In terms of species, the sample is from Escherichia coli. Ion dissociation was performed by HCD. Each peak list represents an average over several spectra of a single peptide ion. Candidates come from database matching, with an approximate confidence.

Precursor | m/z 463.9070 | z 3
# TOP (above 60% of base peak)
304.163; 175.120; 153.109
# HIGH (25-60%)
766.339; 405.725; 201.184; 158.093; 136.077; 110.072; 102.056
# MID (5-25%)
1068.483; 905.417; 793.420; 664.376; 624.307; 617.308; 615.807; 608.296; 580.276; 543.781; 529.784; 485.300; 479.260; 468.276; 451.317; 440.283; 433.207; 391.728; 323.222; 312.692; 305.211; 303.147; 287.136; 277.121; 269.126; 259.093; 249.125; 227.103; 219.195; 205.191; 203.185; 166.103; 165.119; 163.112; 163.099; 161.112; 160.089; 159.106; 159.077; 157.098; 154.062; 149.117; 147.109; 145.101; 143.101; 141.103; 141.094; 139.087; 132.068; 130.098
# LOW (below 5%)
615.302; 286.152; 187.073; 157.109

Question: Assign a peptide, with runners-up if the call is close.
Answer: [+304.2054]-YRGEFEER
Reliability: 99%
Other contenders: nothing close

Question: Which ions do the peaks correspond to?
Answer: 102.056 (imm(E)); 136.077 (imm(Y)); 157.109 (y1-H2O); 158.093 (y1-NH3); 159.077 (internal-GE-CO); 175.120 (y1); 187.073 (internal-GE); 249.125 (internal-EF-CO); 259.093 (internal-EE); 277.121 (internal-EF); 286.152 (y2-H2O); 287.136 (y2-NH3); 304.163 (y2); 305.211 (intact tag); 312.692 (b2++); 405.725 (b4++); 433.207 (y3); 440.283 (a1); 468.276 (b1); 479.260 (b5++); 543.781 (b6++); 580.276 (y4); 608.296 (b7++); 664.376 (b3-NH3); 766.339 (y6); 793.420 (b4-NH3); 905.417 (y7-NH3)

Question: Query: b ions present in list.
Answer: b1, b2, b4, b5, b6 and b7.

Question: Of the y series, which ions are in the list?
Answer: y1, y2, y3, y4 and y6.

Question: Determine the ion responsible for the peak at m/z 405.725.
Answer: Ion: b4++. m/z: 405.725. Corresponds to the first 4 residues (YRGE), charge 2+.

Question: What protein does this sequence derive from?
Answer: Chaperone protein ClpB (clpB, P63284), residues 251 to 258.